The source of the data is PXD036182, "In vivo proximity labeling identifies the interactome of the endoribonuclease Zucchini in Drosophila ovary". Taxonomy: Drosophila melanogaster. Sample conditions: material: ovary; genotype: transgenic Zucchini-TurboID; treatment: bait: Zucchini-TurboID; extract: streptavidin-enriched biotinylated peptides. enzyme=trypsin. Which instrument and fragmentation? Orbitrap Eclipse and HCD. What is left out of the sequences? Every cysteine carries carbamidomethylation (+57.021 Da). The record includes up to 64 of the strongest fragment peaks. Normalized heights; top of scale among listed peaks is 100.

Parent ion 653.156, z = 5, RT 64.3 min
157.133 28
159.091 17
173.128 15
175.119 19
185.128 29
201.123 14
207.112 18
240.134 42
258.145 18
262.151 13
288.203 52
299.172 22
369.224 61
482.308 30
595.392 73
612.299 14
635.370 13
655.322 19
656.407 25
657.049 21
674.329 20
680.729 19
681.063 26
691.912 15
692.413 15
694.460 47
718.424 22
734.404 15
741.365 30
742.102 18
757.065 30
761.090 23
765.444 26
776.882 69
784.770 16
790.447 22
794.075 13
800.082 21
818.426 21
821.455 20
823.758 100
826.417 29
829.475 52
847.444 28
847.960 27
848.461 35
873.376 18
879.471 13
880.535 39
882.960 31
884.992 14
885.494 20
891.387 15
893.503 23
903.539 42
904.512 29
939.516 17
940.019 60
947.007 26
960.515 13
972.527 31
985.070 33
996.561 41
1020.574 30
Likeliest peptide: EKEATACTFALAYGSAVKQINKWVLLPPR, probable
Modifications: only the fixed ones; Elemental formula: C149H237N39O41S; Matched intensity: 32%; Bond coverage: 13 of 28; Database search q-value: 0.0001; Residues the ladder does not order: E1-K2, E3-T8, G14-K22
Fragment matches:
mz,ion
159.091,immonium W
175.119,y1
240.134,b2-H2O
258.145,b2
369.224,y3
482.308,y4
595.392,y5
612.299,b6-H2O
657.049,y17+++
680.729,y18+++
681.063,y18+++ isotope
694.460,y6
718.424,y19+++
742.102,y20+++
873.376,b8-H2O
880.535,y7
891.387,b8
903.539,y16++
985.070,y17++